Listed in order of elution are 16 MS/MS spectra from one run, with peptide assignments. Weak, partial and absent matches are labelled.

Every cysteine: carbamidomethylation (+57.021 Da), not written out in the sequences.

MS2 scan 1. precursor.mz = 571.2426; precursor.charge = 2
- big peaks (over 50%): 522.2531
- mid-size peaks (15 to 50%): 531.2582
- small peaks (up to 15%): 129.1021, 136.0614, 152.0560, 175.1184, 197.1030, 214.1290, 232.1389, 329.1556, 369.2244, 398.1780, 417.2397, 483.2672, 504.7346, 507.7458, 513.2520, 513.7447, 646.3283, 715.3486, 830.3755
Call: GRDS[Phospho]YGGPPR (prob. 99%)
Peak annotations: {"y(1)": 175.1184, "b(2)-NH3": 197.1030, "b(2)": 214.1290, "b(3)": 329.1556, "y(3)": 369.2244, "b(4)-H3PO4": 398.1780, "y(5)": 483.2672, "parent-H3PO4++": 522.2531, "y(6)": 646.3283, "y(7)-H3PO4": 715.3486, "y(8)-H3PO4": 830.3755}

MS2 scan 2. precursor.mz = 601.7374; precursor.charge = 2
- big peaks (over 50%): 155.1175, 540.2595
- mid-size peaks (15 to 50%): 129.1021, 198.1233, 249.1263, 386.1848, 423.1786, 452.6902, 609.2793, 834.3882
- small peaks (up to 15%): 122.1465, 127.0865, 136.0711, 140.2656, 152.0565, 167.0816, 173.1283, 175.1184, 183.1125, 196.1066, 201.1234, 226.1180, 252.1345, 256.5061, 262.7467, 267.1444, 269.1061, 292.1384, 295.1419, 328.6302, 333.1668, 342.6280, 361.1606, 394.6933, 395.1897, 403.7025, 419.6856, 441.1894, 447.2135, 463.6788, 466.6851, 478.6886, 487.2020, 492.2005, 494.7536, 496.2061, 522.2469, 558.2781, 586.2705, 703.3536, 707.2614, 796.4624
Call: KS[Phospho]SLMFS[Phospho]SR (prob. 40%) / KS[Phospho]SLMFSS[Phospho]R (prob. 40%) / another sequence or form (prob. 20%)
Peak annotations for the leading candidate: {"y(1)": 175.1184, "b(2)-H3PO4": 198.1233, "y(5)-H3PO4": 609.2793, "y(5)": 707.2614}

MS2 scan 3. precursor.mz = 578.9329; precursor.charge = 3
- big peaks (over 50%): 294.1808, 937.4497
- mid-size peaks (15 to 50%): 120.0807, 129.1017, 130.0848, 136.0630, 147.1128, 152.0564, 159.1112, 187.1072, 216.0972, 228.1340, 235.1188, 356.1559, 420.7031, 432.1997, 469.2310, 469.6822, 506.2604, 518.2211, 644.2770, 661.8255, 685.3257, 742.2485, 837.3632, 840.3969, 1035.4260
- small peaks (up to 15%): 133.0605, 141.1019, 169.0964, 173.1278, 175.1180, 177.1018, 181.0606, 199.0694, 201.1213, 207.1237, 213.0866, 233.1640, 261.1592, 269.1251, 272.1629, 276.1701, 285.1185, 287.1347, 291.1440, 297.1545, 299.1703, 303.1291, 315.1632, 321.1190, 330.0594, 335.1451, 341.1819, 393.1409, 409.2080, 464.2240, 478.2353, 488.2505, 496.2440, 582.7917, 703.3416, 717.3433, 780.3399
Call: VSQSALNPHQS[Phospho]PDFK (prob. 99%)
Source protein: Mitogen-activated protein kinase kinase kinase 20 (MAP3K20, Q9NYL2); Taxon: Homo sapiens
Peak annotations: {"Imm-F": 120.0807, "y(1)-H2O": 129.1017, "y(1)-NH3": 130.0848, "y(1)": 147.1128, "a(2)": 159.1112, "b(2)-H2O": 169.0964, "b(2)": 187.1072, "int. PH-CO": 207.1237, "int. PD": 213.0866, "int. SQ": 216.0972, "int. LN": 228.1340, "int. PH": 235.1188, "int. QSA-H2O": 269.1251, "y(2)-H2O": 276.1701, "int. SQS-H2O": 285.1185, "int. QSA": 287.1347, "y(2)": 294.1808, "b(3)-H2O": 297.1545, "int. ALN": 299.1703, "int. SQS": 303.1291, "b(3)": 315.1632, "y(3)": 409.2080, "y(7)-H3PO4++": 420.7031, "y(8)-H3PO4++": 469.2310, "y(4)-H2O": 488.2505, "y(4)": 506.2604, "y(8)++": 518.2211, "y(10)-H3PO4++": 582.7917, "y(12)-H3PO4++": 661.8255, "y(6)-H3PO4": 703.3416, "y(7)-H3PO4": 840.3969, "y(8)-H3PO4": 937.4497, "y(8)": 1035.4260}

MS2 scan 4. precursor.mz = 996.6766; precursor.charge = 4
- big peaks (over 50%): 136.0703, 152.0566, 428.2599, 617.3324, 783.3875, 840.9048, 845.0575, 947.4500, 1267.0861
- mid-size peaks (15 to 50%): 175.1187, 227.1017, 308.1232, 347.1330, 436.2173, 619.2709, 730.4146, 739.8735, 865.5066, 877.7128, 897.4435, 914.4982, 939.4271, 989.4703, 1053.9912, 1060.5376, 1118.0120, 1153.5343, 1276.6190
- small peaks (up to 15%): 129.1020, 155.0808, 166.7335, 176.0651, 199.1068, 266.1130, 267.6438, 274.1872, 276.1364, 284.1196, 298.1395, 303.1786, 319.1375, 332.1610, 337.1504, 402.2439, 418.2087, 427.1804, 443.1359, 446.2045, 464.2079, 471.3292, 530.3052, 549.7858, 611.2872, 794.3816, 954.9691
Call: GGSYVFQSDEGPEPEAEES[Phospho]DLDSGSVHSASGRPDGPVR (prob. 90%)
Source protein: Chromodomain-helicase-DNA-binding protein 3 (CHD3, Q12873); Taxon: Homo sapiens
Peak annotations: {"int. GP": 155.0808, "y(1)": 175.1187, "int. PE-CO": 199.1068, "int. PE": 227.1017, "y(2)": 274.1872, "int. PEA": 298.1395, "int. GSY": 308.1232, "b(4)-H2O": 347.1330, "int. EPEA": 427.1804, "y(4)": 428.2599, "a(5)": 436.2173, "b(5)-H2O": 446.2045, "b(5)": 464.2079, "y(11)++": 549.7858, "b(6)": 611.2872, "y(15)++": 739.8735, "y(16)++": 783.3875, "y(17)++": 840.9048, "y(25)+++": 877.7128, "y(18)++": 897.4435, "y(19)++": 954.9691, "y(20)-H3PO4++": 989.4703, "y(21)-H3PO4++": 1053.9912, "y(25)-H3PO4++": 1267.0861}

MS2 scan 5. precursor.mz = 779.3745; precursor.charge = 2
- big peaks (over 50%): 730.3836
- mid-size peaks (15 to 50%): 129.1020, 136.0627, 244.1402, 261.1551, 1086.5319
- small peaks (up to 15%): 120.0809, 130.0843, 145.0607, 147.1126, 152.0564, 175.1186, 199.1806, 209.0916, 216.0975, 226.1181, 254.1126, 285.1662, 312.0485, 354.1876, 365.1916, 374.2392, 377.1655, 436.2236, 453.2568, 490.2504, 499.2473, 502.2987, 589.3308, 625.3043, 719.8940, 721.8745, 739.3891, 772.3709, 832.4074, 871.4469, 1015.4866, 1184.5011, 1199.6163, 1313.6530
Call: RQS[Phospho]VGDFVSGALNK (prob. 99%)
Source protein: Rho GTPase-activating protein 11A (ARHGAP11A, Q6P4F7); Taxon: Homo sapiens
Peak annotations: {"Imm-F": 120.0809, "y(1)-H2O": 129.1020, "y(1)-NH3": 130.0843, "int. SG": 145.0607, "y(1)": 147.1126, "int. SGA": 216.0975, "y(2)": 261.1551, "b(2)": 285.1662, "b(3)-H3PO4": 354.1876, "y(3)": 374.2392, "b(8)-H3PO4++": 436.2236, "b(4)-H3PO4": 453.2568, "y(5)": 502.2987, "y(6)": 589.3308, "b(6)-H3PO4": 625.3043, "parent-H3PO4++": 730.3836, "b(7)-H3PO4": 772.3709, "b(8)-H3PO4": 871.4469, "b(10)-H3PO4": 1015.4866, "b(11)-H3PO4": 1086.5319, "b(11)": 1184.5011, "b(12)-H3PO4": 1199.6163, "b(13)-H3PO4": 1313.6530}
Likely interfering peptide: INHLEYEDQYKDDNFGEGNDGGILDDK, 4+, precursor 779.09. Ions: b(3) 365.1916, y(3) 377.1655, y(4) 490.2504, y(8) 832.4074

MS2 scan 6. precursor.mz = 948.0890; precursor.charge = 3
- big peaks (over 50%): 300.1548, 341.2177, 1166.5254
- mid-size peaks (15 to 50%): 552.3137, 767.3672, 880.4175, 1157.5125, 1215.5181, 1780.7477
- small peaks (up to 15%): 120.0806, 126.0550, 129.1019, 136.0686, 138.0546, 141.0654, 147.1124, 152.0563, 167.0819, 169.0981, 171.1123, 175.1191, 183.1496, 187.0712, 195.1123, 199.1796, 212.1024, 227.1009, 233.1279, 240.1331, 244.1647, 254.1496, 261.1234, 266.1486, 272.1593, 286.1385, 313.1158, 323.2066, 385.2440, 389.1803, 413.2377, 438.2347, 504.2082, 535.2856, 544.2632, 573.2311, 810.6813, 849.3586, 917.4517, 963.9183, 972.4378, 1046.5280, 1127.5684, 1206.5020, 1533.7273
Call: ADLIPYQDS[Phospho]PEGPDHSSASSGVPNPPK (prob. 90%)
Source protein: General transcription factor 3C polypeptide 2 (GTF3C2, Q8WUA4); Taxon: Homo sapiens
Peak annotations: {"y(1)-H2O": 129.1019, "y(1)": 147.1124, "y(3)++": 171.1123, "b(2)": 187.0712, "int. PP": 195.1123, "int. PN": 212.1024, "int. PE": 227.1009, "int. PY-CO": 233.1279, "y(2)": 244.1647, "int. GVP": 254.1496, "int. PY": 261.1234, "a(3)": 272.1593, "b(3)": 300.1548, "y(3)-H2O": 323.2066, "y(3)": 341.2177, "a(4)": 385.2440, "int. PYQ": 389.1803, "b(4)": 413.2377, "y(4)-NH3": 438.2347, "int. PYQD": 504.2082, "y(5)-NH3": 535.2856, "y(5)": 552.3137, "y(16)++": 767.3672, "y(18)++": 880.4175, "y(19)++": 963.9183, "y(20)-H3PO4++": 972.4378, "y(12)": 1127.5684, "y(23)-H3PO4++": 1166.5254, "y(23)-H2O++": 1206.5020, "y(23)++": 1215.5181, "y(16)": 1533.7273}

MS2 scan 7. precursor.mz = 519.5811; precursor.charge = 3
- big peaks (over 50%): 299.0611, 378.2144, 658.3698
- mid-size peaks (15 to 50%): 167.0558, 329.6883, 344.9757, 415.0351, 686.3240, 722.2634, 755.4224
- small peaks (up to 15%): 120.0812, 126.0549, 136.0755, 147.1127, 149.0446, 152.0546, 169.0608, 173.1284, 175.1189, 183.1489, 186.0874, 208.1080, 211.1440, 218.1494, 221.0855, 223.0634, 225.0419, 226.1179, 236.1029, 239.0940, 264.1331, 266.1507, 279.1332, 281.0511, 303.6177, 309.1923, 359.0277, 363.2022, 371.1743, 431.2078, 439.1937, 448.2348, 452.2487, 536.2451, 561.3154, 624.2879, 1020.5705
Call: GQSS[Phospho]PPPAPPICLR (prob. 85%) / GQS[Phospho]SPPPAPPICLR (prob. 15%)
Source protein: WD repeat-containing protein 62 (WDR62, O43379); Taxon: Homo sapiens
Peak annotations for the leading candidate: {"b(2)-NH3": 169.0608, "y(1)": 175.1189, "int. PI-CO": 183.1489, "b(2)": 186.0874, "int. PI": 211.1440, "int. PPA": 266.1507, "y(5)++": 329.6883, "int. PPPA": 363.2022, "int. PIC": 371.1743, "y(6)++": 378.2144, "y(3)-NH3": 431.2078, "b(5)-H3PO4": 439.1937, "y(3)": 448.2348, "b(6)-H3PO4": 536.2451, "y(4)": 561.3154, "y(5)": 658.3698, "y(12)++": 686.3240, "y(6)": 755.4224, "y(9)": 1020.5705}

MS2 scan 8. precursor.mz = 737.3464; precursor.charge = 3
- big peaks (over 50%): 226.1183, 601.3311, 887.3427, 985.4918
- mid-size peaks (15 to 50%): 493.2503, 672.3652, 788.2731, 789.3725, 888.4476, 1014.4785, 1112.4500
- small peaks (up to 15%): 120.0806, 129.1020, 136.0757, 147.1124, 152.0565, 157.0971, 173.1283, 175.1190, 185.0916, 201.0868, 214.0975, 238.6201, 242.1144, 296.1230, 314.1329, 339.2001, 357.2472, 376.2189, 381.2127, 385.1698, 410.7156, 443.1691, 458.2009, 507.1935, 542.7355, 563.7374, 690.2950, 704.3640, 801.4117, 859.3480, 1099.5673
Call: YRS[Phospho]WDVPQIPSEAPQTQK (prob. 99%)
Source protein: Isoform 7 of Diacylglycerol kinase zeta (DGKZ, Q13574-7); Taxon: Homo sapiens
Peak annotations: {"y(1)-H2O": 129.1020, "Imm-Y": 136.0757, "y(1)": 147.1124, "int. PS-CO": 157.0971, "int. PS": 185.0916, "int. EA": 201.0868, "int. PQ": 226.1183, "int. PSE-H2O": 296.1230, "int. PSE": 314.1329, "int. PQI": 339.2001, "y(3)": 376.2189, "int. PSEA": 385.1698, "y(9)++": 493.2503, "y(5)": 601.3311, "y(6)": 672.3652, "b(5)-H3PO4": 690.2950, "b(5)": 788.2731, "b(6)-H3PO4": 789.3725, "y(7)": 801.4117, "a(6)": 859.3480, "b(6)": 887.3427, "y(8)": 888.4476, "y(9)": 985.4918, "b(8)-H3PO4": 1014.4785, "b(8)": 1112.4500}

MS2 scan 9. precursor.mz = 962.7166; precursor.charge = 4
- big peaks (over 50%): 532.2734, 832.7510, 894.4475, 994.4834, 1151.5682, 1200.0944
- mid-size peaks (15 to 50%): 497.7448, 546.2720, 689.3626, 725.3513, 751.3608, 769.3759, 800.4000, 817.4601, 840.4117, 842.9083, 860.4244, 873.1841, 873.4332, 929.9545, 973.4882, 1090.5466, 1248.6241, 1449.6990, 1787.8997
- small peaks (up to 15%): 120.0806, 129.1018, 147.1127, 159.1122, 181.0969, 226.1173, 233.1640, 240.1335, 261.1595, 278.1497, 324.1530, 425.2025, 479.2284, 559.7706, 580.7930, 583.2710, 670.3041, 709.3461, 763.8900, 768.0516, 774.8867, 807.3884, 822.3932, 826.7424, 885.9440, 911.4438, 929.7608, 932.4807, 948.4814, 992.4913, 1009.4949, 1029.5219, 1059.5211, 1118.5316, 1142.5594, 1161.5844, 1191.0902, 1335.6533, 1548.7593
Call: IFPPETSASVAAT[Phospho]PPPSTASAPAAVNSSASADKPLSNMK (prob. 70%) / IFPPETSAS[Phospho]VAATPPPSTASAPAAVNSSASADKPLSNMK (prob. 10%) / IFPPETS[Phospho]ASVAATPPPSTASAPAAVNSSASADKPLSNMK (prob. 10%) / IFPPET[Phospho]SASVAATPPPSTASAPAAVNSSASADKPLSNMK (prob. 5%)
Source protein: Poly [ADP-ribose] polymerase 1 (PARP1, P09874); Taxon: Homo sapiens
Peak annotations for the leading candidate: {"Imm-F": 120.0806, "y(1)-H2O": 129.1018, "y(1)": 147.1127, "a(2)": 233.1640, "int. APA": 240.1335, "b(2)": 261.1595, "y(2)": 278.1497, "int. PPE": 324.1530, "int. PPET": 425.2025, "y(4)": 479.2284, "int. PPETSA": 583.2710, "y(6)": 689.3626, "y(14)++": 725.3513, "y(24)+++": 768.0516, "y(15)++": 774.8867, "y(25)+++": 800.4000, "y(7)": 817.4601, "y(26)+++": 832.7510, "y(18)-NH3++": 885.9440, "y(18)++": 894.4475, "y(8)": 932.4807, "y(20)++": 973.4882, "b(10)": 1029.5219, "y(22)++": 1059.5211, "y(10)": 1090.5466, "y(24)-H2O++": 1142.5594, "y(24)++": 1151.5682, "y(11)": 1161.5844, "y(25)-H2O++": 1191.0902, "y(25)++": 1200.0944, "y(12)": 1248.6241, "y(13)": 1335.6533, "y(14)": 1449.6990, "y(15)": 1548.7593, "y(18)": 1787.8997}

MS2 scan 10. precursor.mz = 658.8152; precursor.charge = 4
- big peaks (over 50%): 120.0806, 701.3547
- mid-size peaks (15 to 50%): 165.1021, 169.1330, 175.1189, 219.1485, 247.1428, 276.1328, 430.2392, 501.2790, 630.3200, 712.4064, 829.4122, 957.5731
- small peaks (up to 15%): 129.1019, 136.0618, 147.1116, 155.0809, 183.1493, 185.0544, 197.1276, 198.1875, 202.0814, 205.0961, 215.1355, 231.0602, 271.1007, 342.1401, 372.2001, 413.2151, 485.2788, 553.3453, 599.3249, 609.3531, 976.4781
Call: SNSAPLIHGLSDTS[Phospho]PVFQAEAPSAR (prob. 40%) / SNS[Phospho]APLIHGLSDTSPVFQAEAPSAR (prob. 35%) / SNSAPLIHGLS[Phospho]DTSPVFQAEAPSAR (prob. 10%) / SNSAPLIHGLSDT[Phospho]SPVFQAEAPSAR (prob. 5%)
Source protein: PPP2R1A-PPP2R2A-interacting phosphatase regulator 1 (PABIR1, Q96E09); Taxon: Homo sapiens
Peak annotations for the leading candidate: {"Imm-F": 120.0806, "int. PV-CO": 169.1330, "y(1)": 175.1189, "b(2)-NH3": 185.0544, "int. PV": 197.1276, "b(2)": 202.0814, "int. VF-CO": 219.1485, "int. VF": 247.1428, "b(3)-H2O": 271.1007, "int. FQ": 276.1328, "b(4)-H2O": 342.1401, "y(4)-NH3": 413.2151, "y(4)": 430.2392, "y(5)": 501.2790, "y(6)": 630.3200, "y(7)": 701.3547, "y(8)": 829.4122, "y(9)": 976.4781}

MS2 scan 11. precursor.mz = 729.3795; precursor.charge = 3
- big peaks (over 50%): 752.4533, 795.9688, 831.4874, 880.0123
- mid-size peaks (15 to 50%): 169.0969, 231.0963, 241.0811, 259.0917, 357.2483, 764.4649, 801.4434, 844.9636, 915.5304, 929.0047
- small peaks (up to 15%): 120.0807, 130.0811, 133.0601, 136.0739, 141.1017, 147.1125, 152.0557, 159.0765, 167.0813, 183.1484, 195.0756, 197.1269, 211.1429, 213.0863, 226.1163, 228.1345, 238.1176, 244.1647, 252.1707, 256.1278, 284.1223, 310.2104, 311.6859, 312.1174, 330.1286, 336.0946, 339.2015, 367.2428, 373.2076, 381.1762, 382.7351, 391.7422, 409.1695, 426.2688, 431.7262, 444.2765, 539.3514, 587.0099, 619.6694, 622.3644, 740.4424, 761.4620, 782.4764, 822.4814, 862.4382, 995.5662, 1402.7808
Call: EEAPASPLRPLYPQIS[Phospho]PLK (prob. 99%)
Source protein: Forkhead box protein K1 (FOXK1, P85037); Taxon: Homo sapiens
Peak annotations: {"Imm-Y": 136.0739, "int. AP-CO": 141.1017, "y(1)": 147.1125, "int. AS": 159.0765, "int. AP": 169.0969, "int. PL-CO": 183.1484, "int. PL": 211.1429, "int. PQ": 226.1163, "a(2)": 231.0963, "int. PAS-H2O": 238.1176, "b(2)-H2O": 241.0811, "int. PAS": 256.1278, "b(2)": 259.0917, "b(3)-H2O": 312.1174, "b(3)": 330.1286, "int. PQI": 339.2015, "y(3)": 357.2483, "int. PLR": 367.2428, "y(7)-H3PO4++": 382.7351, "b(4)-H2O": 409.1695, "y(4)-H3PO4": 426.2688, "y(7)++": 431.7262, "y(5)-H3PO4": 539.3514, "y(16)+++": 619.6694, "int. PASPLR": 622.3644, "int. PLRPLY": 740.4424, "y(13)-H3PO4++": 752.4533, "y(7)-H3PO4": 764.4649, "y(14)-H3PO4++": 795.9688, "y(13)++": 801.4434, "y(15)-H3PO4++": 831.4874, "y(14)++": 844.9636, "y(7)": 862.4382, "y(16)-H3PO4++": 880.0123, "y(17)-H3PO4++": 915.5304, "y(16)++": 929.0047}

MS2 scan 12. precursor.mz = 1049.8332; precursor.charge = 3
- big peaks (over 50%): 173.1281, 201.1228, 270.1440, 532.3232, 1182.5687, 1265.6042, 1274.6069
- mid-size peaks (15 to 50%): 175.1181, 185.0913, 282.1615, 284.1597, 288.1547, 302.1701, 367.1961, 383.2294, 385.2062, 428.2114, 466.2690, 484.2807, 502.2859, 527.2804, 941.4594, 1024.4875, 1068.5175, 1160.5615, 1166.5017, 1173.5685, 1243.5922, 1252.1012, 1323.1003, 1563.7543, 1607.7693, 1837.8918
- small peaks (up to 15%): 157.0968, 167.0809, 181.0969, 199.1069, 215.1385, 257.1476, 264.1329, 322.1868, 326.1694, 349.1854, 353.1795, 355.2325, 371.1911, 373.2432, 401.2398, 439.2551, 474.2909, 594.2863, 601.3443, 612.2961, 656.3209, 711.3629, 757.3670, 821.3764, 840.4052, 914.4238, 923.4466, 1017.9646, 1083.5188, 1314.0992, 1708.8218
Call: TVSLTPSPTTQVETPDLVDHDNTS[Phospho]PLFR (prob. 98%)
Source protein: Tyrosine-protein phosphatase non-receptor type 12 (PTPN12, Q05209); Taxon: Homo sapiens
Peak annotations: {"int. PS-CO": 157.0968, "int. PS-H2O": 167.0809, "a(2)": 173.1281, "y(1)": 175.1181, "int. TP-H2O": 181.0969, "int. PS": 185.0913, "int. TP": 199.1069, "b(2)": 201.1228, "int. LT": 215.1385, "b(3)-H2O": 270.1440, "int. SLT-H2O": 284.1597, "b(3)": 288.1547, "int. SLT": 302.1701, "y(2)": 322.1868, "int. PDL": 326.1694, "a(4)": 373.2432, "b(4)-H2O": 383.2294, "b(4)": 401.2398, "int. PTTQ": 428.2114, "a(5)": 474.2909, "b(5)-H2O": 484.2807, "b(5)": 502.2859, "int. PTTQV": 527.2804, "y(4)": 532.3232, "y(5)-H3PO4": 601.3443, "int. PSPTTQ": 612.2961, "int. PTTQVE": 656.3209, "y(17)++": 1017.9646, "y(9)-H3PO4": 1068.5175, "y(19)-H3PO4++": 1083.5188, "y(9)": 1166.5017, "y(21)-H3PO4++": 1182.5687, "y(23)-H3PO4++": 1274.6069, "y(14)-H3PO4": 1607.7693, "y(15)-H3PO4": 1708.8218}

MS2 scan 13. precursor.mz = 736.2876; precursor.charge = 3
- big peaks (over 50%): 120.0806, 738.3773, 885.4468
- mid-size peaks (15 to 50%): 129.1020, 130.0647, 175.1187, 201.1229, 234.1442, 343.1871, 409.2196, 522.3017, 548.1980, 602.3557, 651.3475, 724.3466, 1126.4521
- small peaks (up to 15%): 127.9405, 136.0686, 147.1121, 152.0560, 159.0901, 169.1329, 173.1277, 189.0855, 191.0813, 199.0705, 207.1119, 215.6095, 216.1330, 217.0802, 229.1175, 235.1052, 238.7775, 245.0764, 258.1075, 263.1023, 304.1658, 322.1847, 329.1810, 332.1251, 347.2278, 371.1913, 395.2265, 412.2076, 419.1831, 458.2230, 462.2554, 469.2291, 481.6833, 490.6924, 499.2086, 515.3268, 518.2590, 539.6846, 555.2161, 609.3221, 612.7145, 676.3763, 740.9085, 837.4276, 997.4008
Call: RWS[Phospho]GNES[Phospho]TDEFSELSFR (prob. 50%) / RWS[Phospho]GNEST[Phospho]DEFSELSFR (prob. 40%) / RWSGNES[Phospho]T[Phospho]DEFSELSFR (prob. 10%)
Source protein: Leucine-rich repeat and calponin homology domain-containing protein 4 (LRCH4, O75427); Taxon: Homo sapiens
Peak annotations for the leading candidate: {"Imm-F": 120.0806, "Imm-W": 159.0901, "int. LS-CO": 173.1277, "y(1)": 175.1187, "int. TD-CO": 189.0855, "int. TD-H2O": 199.0705, "int. LS": 201.1229, "int. FS-CO": 207.1119, "int. TD": 217.0802, "int. FS": 235.1052, "int. DE": 245.0764, "y(2)": 322.1847, "b(5)-H2O++": 332.1251, "b(2)": 343.1871, "y(3)": 409.2196, "b(3)-H3PO4": 412.2076, "b(4)-H3PO4": 469.2291, "y(4)": 522.3017, "b(9)-H3PO4++": 548.1980, "b(10)-H3PO4++": 612.7145, "y(5)": 651.3475, "y(6)": 738.3773, "y(7)": 885.4468}

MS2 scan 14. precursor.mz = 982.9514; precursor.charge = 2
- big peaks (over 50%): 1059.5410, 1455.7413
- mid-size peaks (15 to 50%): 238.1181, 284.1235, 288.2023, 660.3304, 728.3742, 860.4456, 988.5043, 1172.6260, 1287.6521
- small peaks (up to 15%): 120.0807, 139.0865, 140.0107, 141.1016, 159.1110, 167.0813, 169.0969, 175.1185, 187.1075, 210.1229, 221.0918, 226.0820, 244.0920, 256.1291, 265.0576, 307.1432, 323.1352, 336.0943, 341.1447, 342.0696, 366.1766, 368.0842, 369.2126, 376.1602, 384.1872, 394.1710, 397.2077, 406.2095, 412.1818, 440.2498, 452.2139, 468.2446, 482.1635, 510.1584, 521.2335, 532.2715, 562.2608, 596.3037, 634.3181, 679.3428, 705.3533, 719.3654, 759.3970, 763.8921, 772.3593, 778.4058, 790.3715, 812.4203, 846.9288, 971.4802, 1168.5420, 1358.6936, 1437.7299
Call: SSS[Phospho]PAPADIAQTVQEDLR (prob. 95%)
Source protein: Ras GTPase-activating protein-binding protein 1 (G3BP1, Q13283); Taxon: Homo sapiens
Peak annotations: {"int. PA-CO": 141.1016, "int. PA": 169.0969, "y(1)": 175.1185, "b(3)-H3PO4": 244.0920, "int. S[Phospho]P": 265.0576, "int. PAD": 284.1235, "y(2)": 288.2023, "int. S[Phospho]PA": 336.0943, "b(4)-H3PO4": 341.1447, "b(3)": 342.0696, "int. PADI": 397.2077, "b(5)-H3PO4": 412.1818, "int. PAPAD": 452.2139, "int. PADIA": 468.2446, "a(5)": 482.1635, "b(5)": 510.1584, "y(4)": 532.2715, "int. PADIAQ": 596.3037, "y(5)": 660.3304, "y(13)-H2O++": 719.3654, "y(13)++": 728.3742, "y(6)": 759.3970, "y(14)++": 763.8921, "y(15)++": 812.4203, "y(16)-H3PO4++": 846.9288, "y(7)": 860.4456, "y(8)-NH3": 971.4802, "y(8)": 988.5043, "y(9)": 1059.5410, "y(10)": 1172.6260, "y(11)": 1287.6521, "y(12)": 1358.6936, "y(13)-H2O": 1437.7299, "y(13)": 1455.7413}

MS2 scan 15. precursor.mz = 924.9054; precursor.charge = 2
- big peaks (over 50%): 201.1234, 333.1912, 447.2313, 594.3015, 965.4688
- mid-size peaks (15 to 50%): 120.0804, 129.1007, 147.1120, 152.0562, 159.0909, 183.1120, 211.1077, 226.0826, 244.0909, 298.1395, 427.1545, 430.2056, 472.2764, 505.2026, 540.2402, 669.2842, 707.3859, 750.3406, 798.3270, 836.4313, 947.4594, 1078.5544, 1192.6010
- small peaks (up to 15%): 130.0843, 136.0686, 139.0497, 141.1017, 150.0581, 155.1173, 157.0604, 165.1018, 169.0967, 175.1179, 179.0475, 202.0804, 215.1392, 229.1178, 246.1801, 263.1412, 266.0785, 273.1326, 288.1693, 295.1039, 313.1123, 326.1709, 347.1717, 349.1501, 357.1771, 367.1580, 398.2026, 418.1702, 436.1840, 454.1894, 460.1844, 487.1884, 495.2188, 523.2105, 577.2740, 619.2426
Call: EVS[Phospho]SSSNLEEIFNWK (prob. 40%) / EVSS[Phospho]SSNLEEIFNWK (prob. 35%) / EVSSS[Phospho]SNLEEIFNWK (prob. 15%) / EVSSSS[Phospho]NLEEIFNWK (prob. 5%)
Source protein: Protein ABHD15 (ABHD15, Q6UXT9); Taxon: Homo sapiens
Peak annotations for the leading candidate: {"Imm-F": 120.0804, "y(1)-H2O": 129.1007, "y(1)-NH3": 130.0843, "y(1)": 147.1120, "Imm-W": 159.0909, "a(2)": 201.1234, "int. SN": 202.0804, "b(2)-H2O": 211.1077, "b(2)": 229.1178, "b(3)-H3PO4": 298.1395, "y(2)": 333.1912, "int. NLE": 357.1771, "y(3)-NH3": 430.2056, "y(3)": 447.2313, "y(4)-NH3": 577.2740, "y(4)": 594.3015, "y(5)": 707.3859, "y(6)": 836.4313, "y(7)-H2O": 947.4594, "y(7)": 965.4688, "y(8)": 1078.5544, "y(9)": 1192.6010}

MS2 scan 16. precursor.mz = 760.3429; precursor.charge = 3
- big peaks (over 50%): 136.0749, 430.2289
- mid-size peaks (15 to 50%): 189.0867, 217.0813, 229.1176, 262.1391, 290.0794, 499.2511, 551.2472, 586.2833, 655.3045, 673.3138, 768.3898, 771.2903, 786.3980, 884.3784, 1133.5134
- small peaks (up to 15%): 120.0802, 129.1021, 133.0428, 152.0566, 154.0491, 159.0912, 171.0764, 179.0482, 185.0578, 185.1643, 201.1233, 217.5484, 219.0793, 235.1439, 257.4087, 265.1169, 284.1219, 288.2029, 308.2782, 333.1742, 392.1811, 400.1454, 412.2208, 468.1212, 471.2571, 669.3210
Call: SESGGLGVSMVEYVLSSS[Phospho]PADK (prob. 90%)
Source protein: Pumilio homolog 2 (PUM2, Q8TB72); Taxon: Homo sapiens
Peak annotations: {"y(1)-H2O": 129.1021, "Imm-Y": 136.0749, "a(2)": 189.0867, "int. LS": 201.1233, "b(2)": 217.0813, "int. SM": 219.0793, "int. VE": 229.1176, "y(2)": 262.1391, "int. PAD": 284.1219, "y(3)": 333.1742, "int. VEY": 392.1811, "b(5)-H2O": 400.1454, "y(4)-H2O": 412.2208, "y(4)": 430.2289, "y(5)-H3PO4": 499.2511, "y(6)-H3PO4": 586.2833, "b(8)-H2O": 669.3210, "y(7)-H3PO4": 673.3138, "y(7)": 771.2903, "y(8)-H3PO4": 786.3980, "y(8)": 884.3784, "b(12)": 1133.5134}

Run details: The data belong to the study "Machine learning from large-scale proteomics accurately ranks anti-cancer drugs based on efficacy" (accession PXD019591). The sample was obtained from Homo sapiens. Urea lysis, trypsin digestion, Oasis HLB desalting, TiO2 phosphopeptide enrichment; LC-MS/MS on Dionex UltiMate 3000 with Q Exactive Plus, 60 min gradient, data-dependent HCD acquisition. Recorded for this sample: material: cancer cell line. Proteolysis was carried out with trypsin. What were the spectra measured on? Q Exactive Plus.